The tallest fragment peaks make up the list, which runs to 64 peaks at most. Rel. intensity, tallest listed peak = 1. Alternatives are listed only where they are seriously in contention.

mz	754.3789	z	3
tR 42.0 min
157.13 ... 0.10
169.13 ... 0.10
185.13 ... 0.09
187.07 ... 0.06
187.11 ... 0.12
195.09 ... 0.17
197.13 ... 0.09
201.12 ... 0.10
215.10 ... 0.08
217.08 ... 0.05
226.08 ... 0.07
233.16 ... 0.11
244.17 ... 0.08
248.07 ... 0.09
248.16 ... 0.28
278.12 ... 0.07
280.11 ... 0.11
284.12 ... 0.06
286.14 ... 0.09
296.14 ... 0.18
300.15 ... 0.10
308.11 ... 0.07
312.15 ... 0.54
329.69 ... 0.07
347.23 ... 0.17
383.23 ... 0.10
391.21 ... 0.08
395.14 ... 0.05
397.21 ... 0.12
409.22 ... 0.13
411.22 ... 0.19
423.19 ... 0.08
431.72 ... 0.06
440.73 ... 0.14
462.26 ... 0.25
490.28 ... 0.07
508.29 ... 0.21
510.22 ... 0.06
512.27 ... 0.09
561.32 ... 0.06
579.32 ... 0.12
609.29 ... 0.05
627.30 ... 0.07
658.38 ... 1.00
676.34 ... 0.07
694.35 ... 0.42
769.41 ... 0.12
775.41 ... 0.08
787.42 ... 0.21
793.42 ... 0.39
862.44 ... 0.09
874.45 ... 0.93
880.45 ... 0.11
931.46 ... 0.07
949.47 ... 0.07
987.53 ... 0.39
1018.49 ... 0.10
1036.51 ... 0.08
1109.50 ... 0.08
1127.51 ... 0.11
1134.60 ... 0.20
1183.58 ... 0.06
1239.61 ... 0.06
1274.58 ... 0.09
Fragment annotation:
658.38,y6
874.45,y8
312.15,int. PVD
694.35,b7
793.42,b8
987.53,y9
248.16,y2
462.26,y4
787.42,y7
508.29,b5
1134.60,y10
411.22,int. PVDV
296.14,b3
195.09,b2
347.23,y3
440.73,b9^2
409.22,b4
579.32,b6
397.21,b8^2
769.41,y7-H2O
187.11,int. VS
1127.51,b11
280.11,int. C[Carbamidomethyl]F-CO
880.45,b9
201.12,int. LS
169.13,int. PV-CO
512.27,int. PVDVT
862.44,b9-H2O
286.14,int. VAD
248.07,int. SC[Carbamidomethyl]
1274.58,b12
197.13,int. PV
775.41,b8-H2O
215.10,int. DV
391.21,b4-H2O
1109.50,b11-H2O
308.11,int. C[Carbamidomethyl]F
490.28,b5-H2O
949.47,b10-H2O
278.12,b3-H2O
329.69,y6^2
676.34,b7-H2O
561.32,y5
431.72,b9-H2O^2
187.07,int. AD
217.08,int. SE
395.14,int. SC[Carbamidomethyl]F
Best candidate: GHTLVADVSSC[Carbamidomethyl]FLSEPVDVTK, probability 0.99
Modified residues: carbamidomethylation on C11; Precursor mass error: +4.6 ppm; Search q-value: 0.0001; Taxon: Roseburia intestinalis; Residues the ladder does not order: G1-H2, S10-C11, T20-K21

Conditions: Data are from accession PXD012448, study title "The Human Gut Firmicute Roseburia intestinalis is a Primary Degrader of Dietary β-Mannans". The sample material stems from Roseburia intestinalis L1-82. Proteins were cut into peptides with trypsin. MS/MS on Q Exactive, fragmentation by HCD.